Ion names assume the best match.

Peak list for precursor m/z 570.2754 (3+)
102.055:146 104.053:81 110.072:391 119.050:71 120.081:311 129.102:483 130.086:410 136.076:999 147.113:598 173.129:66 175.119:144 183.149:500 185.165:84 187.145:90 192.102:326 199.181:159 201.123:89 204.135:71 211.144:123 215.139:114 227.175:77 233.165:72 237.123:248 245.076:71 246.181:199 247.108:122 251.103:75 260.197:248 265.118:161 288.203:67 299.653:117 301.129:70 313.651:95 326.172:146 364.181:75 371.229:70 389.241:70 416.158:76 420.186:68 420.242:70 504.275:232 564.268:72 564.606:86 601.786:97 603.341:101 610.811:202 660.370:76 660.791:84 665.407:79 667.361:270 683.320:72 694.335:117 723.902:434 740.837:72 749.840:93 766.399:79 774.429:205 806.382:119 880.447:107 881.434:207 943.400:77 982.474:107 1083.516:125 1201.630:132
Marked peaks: y1 +K = 147.113 | y2 +I = 260.197 | y3 +E = 389.241 | y5 +VD = 603.341 | y6 +Y = 766.399 | y7 +D = 881.434 | y8 +T = 982.474 | y9 +T = 1083.516 | y12++ +DYH = 749.840 | y13++ +I = 806.382 | b2 +PI = 211.144 | b3 +D = 326.172 | b5++ +YH = 313.651 | b11++ = 660.791 | y1-H2O = 129.102 | y1-NH3 = 130.086 | y3-H2O = 371.229 | y10-H2O++ = 601.786 | y11-H2O++ = 683.320 | y12-H2O++ = 740.837 | a2 = 183.149 | p-H2O+++ = 564.268 | internal DE = 245.076 | internal YH = 301.129 | internal DYH = 416.158 | imm. E = 102.055 | imm. H = 110.072 | imm. Y = 136.076 | p-H2O+++ iso1 = 564.606
Sequence: PIDYHTTDYVDEIK
Chance of being right: 0.99
PTMs: none
Chemical formula: C77H113N17O27
Protein match: Synaptic vesicle membrane protein VAT-1 homolog (VAT1, Q99536)
Measured neutral mass: 1707.804 Da

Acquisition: The sample analysed here came from Homo sapiens. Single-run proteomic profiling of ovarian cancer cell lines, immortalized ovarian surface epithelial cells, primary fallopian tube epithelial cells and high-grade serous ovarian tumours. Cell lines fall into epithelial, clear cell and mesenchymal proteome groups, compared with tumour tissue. Sample details: material: cell line; strain: OVISE. Which fragmentation method? HCD.